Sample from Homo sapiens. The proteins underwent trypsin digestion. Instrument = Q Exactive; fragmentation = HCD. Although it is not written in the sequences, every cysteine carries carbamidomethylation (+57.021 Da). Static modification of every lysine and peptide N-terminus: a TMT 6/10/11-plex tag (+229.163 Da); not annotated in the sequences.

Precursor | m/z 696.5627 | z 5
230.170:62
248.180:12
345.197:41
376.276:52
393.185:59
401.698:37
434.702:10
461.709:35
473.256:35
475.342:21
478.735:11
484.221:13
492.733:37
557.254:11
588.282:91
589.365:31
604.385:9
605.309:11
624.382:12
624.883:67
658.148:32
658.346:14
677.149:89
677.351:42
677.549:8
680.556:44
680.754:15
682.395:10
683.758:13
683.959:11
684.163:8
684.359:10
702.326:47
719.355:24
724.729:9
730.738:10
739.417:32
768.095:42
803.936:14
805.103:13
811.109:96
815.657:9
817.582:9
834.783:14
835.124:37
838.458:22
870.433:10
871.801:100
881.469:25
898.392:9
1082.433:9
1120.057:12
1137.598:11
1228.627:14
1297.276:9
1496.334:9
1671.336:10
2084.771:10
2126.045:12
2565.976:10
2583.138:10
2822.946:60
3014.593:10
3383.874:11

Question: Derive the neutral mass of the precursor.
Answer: Evaluating 5 × (m/z − 1.00728) gives 3477.777 Da.

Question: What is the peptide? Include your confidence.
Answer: DQDNM[Oxidation]QAELNRLQAENDASKEEVK
Probability correct: 0.99

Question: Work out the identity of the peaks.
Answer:
intact tag 230.17
b_1 345.20
y_1 376.28
b_2 473.26
y_2 475.34
b_3 588.28
y_6^2+ 589.37
y_3 604.39
y_7^2+ 624.88
y_8^2+ 682.40
precursor-CH4SO^5+ 683.76
precursor-CH4SO^5+ 13C 683.96
precursor-CH4SO^5+ 13C2 684.16
precursor-CH4SO^5+ 13C3 684.36
b_4 702.33
y_9^2+ 739.42
y_16^3+ 768.10
y_10^2+ 803.94
y_17^3+ 811.11
y_18^3+ 834.78
y_18^3+ 13C 835.12

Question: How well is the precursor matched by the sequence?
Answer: Computed m/z 696.5596, giving +4.5 ppm error.

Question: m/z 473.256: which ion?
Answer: At m/z 473.256 the ion is b_2, which denotes the first 2 residues (DQ), charge 1+.